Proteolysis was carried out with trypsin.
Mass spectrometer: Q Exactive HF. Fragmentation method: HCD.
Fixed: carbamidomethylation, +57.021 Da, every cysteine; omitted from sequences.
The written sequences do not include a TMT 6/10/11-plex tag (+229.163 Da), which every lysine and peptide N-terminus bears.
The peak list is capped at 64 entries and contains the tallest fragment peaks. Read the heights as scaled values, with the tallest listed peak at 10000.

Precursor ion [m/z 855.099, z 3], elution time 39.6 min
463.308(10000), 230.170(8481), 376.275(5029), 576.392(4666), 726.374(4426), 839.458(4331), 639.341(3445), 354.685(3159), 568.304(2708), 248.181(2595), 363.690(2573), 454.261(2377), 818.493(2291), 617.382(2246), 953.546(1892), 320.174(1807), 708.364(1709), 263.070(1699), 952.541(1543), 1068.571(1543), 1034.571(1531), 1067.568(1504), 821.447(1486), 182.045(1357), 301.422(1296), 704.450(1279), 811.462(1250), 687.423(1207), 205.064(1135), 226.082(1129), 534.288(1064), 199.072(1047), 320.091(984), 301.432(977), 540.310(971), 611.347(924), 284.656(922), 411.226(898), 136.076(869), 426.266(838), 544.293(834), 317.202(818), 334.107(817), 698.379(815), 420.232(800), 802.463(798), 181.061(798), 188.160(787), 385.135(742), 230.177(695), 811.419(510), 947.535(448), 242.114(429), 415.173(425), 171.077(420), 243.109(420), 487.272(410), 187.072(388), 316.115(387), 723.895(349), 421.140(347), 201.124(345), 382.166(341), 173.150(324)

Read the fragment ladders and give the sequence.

Taking the precursor at m/z 855.099 with its charge of 3+, we get a neutral mass of 2562.275 Da.

The y-ion series, read from the C-terminus, with a start of 19.018 (water plus a proton):
y1 376.275: +357.257 = K(+229.16)
y2 463.308: +87.033 = S
y3 576.392: +113.084 = L/I
y4 704.450: +128.058 = Q
y5 818.493: +114.043 = N
y6 947.535: +129.042 = E
y7 1034.571: +87.036 = S
End of the y ladder to MH+: 1528.71 = residues not identified by this step

Beginning at a proton (1.007), read the b ions from the N-terminus:
b1 317.202: +316.195 = S with the terminal +229.16
b2 454.261: +137.059 = H
b3 568.304: +114.043 = N
b4 639.341: +71.037 = A
b5 726.374: +87.033 = S
b6 839.458: +113.084 = L/I
b7 952.541: +113.083 = L/I
b8 1067.568: +115.027 = D

b 1067.568 plus y 1034.571 differs from the neutral mass plus two protons by 462.15 = residues not identified by this step

From these steps alone: SHNASLLD{462.15}SENQLSK. Leu and Ile weigh the same, so both are written L.

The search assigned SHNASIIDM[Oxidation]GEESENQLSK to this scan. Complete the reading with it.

M[Oxidation]GEE weighs 462.142, for the gap of 462.15.
Peptide mass: 2562.264 Da (calculated).

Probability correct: 99%
Fragment assignments:
y2	463.308
intact tag	230.170
y1	376.275
y3	576.392
b5	726.374
b6	839.458
b4	639.341
b5-H2O²⁺	354.685
b3	568.304
b5²⁺	363.690
b2	454.261
y5	818.493
b4²⁺	320.174
b5-H2O	708.364
DM[Oxidation] internal	263.070
b7	952.541
b8 M+1	1068.571
y7	1034.571
b8	1067.568
b6-H2O	821.447
y4	704.450
a6	811.462
y4-NH3	687.423
M[Oxidation]G internal	205.064
b8²⁺	534.288
DM[Oxidation]G internal	320.091
a3	540.310
a4	611.347
b3²⁺	284.656
b6-H2O²⁺	411.226
a2	426.266
b1	317.202
M[Oxidation]GE internal	334.107
a5	698.379
b6²⁺	420.232
y6	947.535
NQ internal	243.109
GE internal	187.072
GEE internal	316.115
SI internal	201.124